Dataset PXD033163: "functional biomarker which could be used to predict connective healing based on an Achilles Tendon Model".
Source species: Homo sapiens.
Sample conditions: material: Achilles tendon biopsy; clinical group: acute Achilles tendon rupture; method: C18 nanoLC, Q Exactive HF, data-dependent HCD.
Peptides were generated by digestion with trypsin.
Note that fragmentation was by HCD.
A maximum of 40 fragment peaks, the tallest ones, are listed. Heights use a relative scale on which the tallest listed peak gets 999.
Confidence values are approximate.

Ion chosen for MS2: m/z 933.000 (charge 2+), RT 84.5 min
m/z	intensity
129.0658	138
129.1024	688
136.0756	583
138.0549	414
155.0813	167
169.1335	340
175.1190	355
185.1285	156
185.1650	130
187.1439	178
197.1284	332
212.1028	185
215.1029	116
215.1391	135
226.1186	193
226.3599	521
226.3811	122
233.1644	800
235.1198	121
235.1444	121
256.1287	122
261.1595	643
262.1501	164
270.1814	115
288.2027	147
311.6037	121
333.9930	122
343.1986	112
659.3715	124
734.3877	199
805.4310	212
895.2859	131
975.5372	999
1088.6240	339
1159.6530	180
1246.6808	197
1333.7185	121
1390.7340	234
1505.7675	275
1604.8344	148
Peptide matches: {"FLVDGSSALGLANFNAIR": "99%"}
Formula: C84H133N23O25; Theoretical neutral mass: 1863.9843 Da; Bonds covered: 12 of 17; From protein: Collagen alpha-3(VI) chain (COL6A3, P12111); Taxon: Homo sapiens; Observed mass: 1863.985 Da; Specificity: one end was not made by the enzyme; Order taken from the database: F1-L2, G10-L11, N13-A16
Labelled peaks: {"y1": 175.1190, "internal AL": 185.1285, "internal VD": 215.1029, "a2": 233.1644, "b2": 261.1595, "y2": 288.2027, "y6": 734.3877, "y7": 805.4310, "y9": 975.5372, "y10": 1088.6240, "y11": 1159.6530, "y12": 1246.6808, "y13": 1333.7185, "y14": 1390.7340, "y15": 1505.7675, "y16": 1604.8344}